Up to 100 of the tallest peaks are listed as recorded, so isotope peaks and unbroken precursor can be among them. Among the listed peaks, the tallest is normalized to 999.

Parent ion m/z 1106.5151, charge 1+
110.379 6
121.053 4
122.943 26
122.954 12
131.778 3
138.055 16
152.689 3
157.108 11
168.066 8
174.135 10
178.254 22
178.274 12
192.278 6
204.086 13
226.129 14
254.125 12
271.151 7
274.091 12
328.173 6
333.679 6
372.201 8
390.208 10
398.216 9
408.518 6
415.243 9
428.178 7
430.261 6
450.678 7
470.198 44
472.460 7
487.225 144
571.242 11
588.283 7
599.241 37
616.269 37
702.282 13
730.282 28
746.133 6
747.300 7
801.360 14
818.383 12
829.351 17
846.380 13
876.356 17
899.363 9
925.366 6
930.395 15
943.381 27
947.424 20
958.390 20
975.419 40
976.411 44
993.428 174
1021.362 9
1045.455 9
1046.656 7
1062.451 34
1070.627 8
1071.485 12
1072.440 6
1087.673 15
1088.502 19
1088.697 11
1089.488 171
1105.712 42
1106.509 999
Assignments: 271.151 b2 | 372.201 b3 | 487.225 b4 | 616.269 b5 | 846.380 b7 | 975.419 b8 | 470.198 b4-NH3 | 599.241 b5-NH3 | 730.282 b6-NH3 | 829.351 b7-NH3 | 958.390 b8-NH3 | 818.383 a7 | 947.424 a8 | 1088.502 prec-H2O | 1089.488 prec-NH3 | 1106.509 prec
Best match: RNTDEMVEL, 99%
Modified residues: none; Elemental formula: C44H75N13O18S; Mass error: +0.4 ppm; Share of listed intensity explained: 68%; Cleavages seen: 6 of 8; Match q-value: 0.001; Source protein: Heterogeneous nuclear ribonucleoprotein K (HNRNPK, P61978); Protein's organism: Homo sapiens; Residues whose order the peaks leave open: R1-N2, M6-V7

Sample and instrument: The sample was sourced from Homo sapiens. The study profiles HLA class I and class II (HLA-DR) ligandomes of primary acute myeloid leukemia tumor samples and two AML cell lines to look for endogenous neoantigens from recurrent shared mutations such as NPM1. Thirteen patient PBMC samples were each measured three times with complementary acquisition methods on an Orbitrap Elite, and the cell lines were measured on a Fusion Lumos. The sample: clinical group: acute myeloid leukemia; extract: HLA-bound peptides (immunoprecipitation). Measurement was carried out with no protease digestion. The technique used to fragment the peptides was HCD.